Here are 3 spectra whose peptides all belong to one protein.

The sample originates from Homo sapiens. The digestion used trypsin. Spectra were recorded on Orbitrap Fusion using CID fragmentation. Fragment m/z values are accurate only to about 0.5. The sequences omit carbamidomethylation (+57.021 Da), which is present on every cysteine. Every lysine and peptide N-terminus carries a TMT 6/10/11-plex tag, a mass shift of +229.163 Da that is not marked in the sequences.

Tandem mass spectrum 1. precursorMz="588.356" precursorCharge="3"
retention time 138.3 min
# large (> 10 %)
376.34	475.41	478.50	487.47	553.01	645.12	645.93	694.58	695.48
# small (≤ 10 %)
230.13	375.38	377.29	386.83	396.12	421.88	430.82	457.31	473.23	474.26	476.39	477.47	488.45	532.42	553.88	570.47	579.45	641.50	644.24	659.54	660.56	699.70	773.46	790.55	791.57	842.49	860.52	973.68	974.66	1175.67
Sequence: SNTIQSIMAIVK
Match confidence: 99%
Alternatives: none
Fragment assignments:
y1 376.34
y2 475.41
y4 659.54
y5 790.55
b5 773.46
b6 860.52
b6^2+ 430.82
b7^2+ 487.47
b8^2+ 553.01
b9 1175.67
b10^2+ 645.12
b11^2+ 694.58
y2-H2O 457.31
y3-H2O 570.47
b6-H2O 842.49
b6-H2O^2+ 421.88
b7-H2O^2+ 478.50
y1 isotope 377.29
y2 isotope 476.39
y4 isotope 660.56
y5 isotope 791.57

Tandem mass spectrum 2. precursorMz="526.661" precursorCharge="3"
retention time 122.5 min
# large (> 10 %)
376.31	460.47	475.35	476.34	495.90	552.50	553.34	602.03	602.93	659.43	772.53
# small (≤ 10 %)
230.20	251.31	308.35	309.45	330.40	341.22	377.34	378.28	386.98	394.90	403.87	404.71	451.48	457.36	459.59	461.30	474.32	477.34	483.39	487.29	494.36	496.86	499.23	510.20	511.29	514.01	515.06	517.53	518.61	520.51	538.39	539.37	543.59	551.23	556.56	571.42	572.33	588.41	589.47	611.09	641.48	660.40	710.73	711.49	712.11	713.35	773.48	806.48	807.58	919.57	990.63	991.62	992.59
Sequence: TIQSIM[Oxidation]AIVK
Match confidence: 99%
Alternatives: none
Fragment assignments:
y1 376.31
y2 475.35
y3 588.41
y5 806.48
y5^2+ 403.87
b5 772.53
b5^2+ 386.98
b7 990.63
b7^2+ 495.90
b8^2+ 552.50
b9^2+ 602.03
y6^2+ or b6^2+ 460.47
b4 or y4 659.43
y1 isotope 377.34
y2 isotope 476.34
y3 isotope 589.47
b5 isotope 773.48
y5 isotope 807.58
b7 isotope 991.62

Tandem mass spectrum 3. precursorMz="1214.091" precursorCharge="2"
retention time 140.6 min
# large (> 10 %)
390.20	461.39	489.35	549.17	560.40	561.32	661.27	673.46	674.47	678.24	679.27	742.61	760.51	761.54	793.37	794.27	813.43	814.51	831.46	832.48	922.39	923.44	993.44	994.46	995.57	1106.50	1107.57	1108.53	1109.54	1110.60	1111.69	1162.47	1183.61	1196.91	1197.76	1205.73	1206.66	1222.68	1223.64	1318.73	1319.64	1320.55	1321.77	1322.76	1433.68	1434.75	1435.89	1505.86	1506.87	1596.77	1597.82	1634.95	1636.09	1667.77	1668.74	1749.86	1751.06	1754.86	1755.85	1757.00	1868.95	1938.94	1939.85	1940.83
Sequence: CVALSAYDLVLAEDEEMNR
Match confidence: 99%
Alternatives: none
Fragment assignments:
y4 549.17
y5 678.24
y6 793.37
y7 922.39
y8 993.44
y9 1106.50
y11 1318.73
y12 1433.68
y13 1596.77
y14 1667.77
y15 1754.86
y17 1938.94
b1 390.20
b2 489.35
b3 560.40
b4 673.46
b5 760.51
b6 831.46
b7 994.46
b8 1109.54
b9 1222.68
b10 1321.77
b11 1434.75
b12 1505.86
b13 1634.95
b14 1749.86
y5-NH3 661.27
b5-H2O 742.61
b6-H2O 813.43
a2 461.39
b3 isotope 561.32
b4 isotope 674.47
y5 isotope 679.27
y6 isotope 794.27
b6-H2O isotope 814.51
b6 isotope 832.48
b7 isotope 995.57
y9 isotope 1107.57
b10 isotope 1322.76
b11 isotope 1435.89
b12 isotope 1506.87
y14 isotope 1668.74

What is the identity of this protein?
Guanine nucleotide-binding protein G(i) subunit alpha-2 (GNAI2, P04899).

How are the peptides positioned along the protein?
SNTIQSIMAIVK (75-86), TIQSIMAIVK (77-86), CVALSAYDLVLAEDEEMNR (225-243).

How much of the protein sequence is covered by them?
31 of 355 residues (9%).